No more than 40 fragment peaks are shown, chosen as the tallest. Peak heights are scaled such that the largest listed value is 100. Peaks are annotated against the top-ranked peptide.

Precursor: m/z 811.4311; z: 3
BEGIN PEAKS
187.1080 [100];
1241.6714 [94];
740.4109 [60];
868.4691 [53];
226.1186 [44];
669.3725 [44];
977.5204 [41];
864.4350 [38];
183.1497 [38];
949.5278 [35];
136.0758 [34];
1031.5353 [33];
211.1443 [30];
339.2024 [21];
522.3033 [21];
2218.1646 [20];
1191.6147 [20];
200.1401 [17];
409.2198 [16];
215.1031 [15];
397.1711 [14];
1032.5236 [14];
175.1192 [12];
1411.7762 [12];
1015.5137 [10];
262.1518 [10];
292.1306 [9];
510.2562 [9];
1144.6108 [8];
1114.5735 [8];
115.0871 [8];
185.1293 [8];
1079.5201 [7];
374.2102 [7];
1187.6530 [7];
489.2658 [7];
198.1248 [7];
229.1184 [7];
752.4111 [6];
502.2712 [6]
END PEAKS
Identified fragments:
ion	m/z
y1	175.1192
y2	262.1518
y3	409.2198
y4	522.3033
y5	669.3725
y6	740.4109
y7	868.4691
y8	1031.5353
y9	1144.6108
y10	1241.6714
y12	1411.7762
b2	215.1031
b10	1191.6147
a2	187.1080
internal LP-CO	183.1497
internal PQ-CO	198.1248
internal LP	211.1443
internal PQ	226.1186
internal YQ	292.1306
internal PQL	339.2024
internal PLY	374.2102
immonium Y	136.0758
Top hit: DVPQLIW[+31.9898]HGLPLYQAFLFSR [80%]; else none of these [20%]
Neutral mass: 2431.271 Da

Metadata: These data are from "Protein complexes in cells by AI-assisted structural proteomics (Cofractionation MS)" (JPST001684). Organism(s): Bacillus subtilis subsp. subtilis str. 168. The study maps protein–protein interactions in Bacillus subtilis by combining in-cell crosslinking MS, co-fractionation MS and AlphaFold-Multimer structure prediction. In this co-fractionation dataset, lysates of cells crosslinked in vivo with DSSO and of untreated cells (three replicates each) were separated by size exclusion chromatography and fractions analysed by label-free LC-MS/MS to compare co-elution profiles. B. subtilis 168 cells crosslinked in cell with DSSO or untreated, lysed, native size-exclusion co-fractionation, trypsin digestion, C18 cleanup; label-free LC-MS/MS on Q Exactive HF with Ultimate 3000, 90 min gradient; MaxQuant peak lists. The sample: strain: 168. Enzymatic digestion was performed using trypsin.